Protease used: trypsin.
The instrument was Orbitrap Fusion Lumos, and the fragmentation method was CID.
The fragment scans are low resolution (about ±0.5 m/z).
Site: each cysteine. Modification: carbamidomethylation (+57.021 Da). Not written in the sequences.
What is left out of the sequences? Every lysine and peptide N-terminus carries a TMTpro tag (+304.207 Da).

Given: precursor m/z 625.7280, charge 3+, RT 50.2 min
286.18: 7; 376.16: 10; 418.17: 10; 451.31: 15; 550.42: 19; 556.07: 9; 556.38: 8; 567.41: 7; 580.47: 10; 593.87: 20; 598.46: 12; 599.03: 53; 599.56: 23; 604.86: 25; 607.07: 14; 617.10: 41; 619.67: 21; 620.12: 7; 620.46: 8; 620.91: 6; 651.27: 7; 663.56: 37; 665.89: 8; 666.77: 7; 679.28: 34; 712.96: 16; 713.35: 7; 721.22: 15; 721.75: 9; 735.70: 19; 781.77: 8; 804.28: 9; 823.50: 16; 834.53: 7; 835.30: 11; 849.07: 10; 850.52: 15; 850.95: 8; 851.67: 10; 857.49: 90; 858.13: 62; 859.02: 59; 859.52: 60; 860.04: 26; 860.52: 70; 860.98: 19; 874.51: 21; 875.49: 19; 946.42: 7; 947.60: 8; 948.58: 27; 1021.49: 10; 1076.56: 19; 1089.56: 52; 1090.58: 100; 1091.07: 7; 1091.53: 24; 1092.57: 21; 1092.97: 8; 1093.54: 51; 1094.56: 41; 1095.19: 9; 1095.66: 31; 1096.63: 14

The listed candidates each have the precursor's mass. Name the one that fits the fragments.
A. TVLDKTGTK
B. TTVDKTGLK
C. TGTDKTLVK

Select C (TGTDKTLVK). Tally of matched b and y ions: 3 for A, 4 for B and 9 for C.

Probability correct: 99%
Fragment assignments: 451.31 = y1+, 550.42 = y2+, 556.38 = b5++, 599.03 = y5++, 607.07 = b6++, 663.56 = y3+ or b7++, 679.28 = b4+, 712.96 = b8++, 735.70 = y8++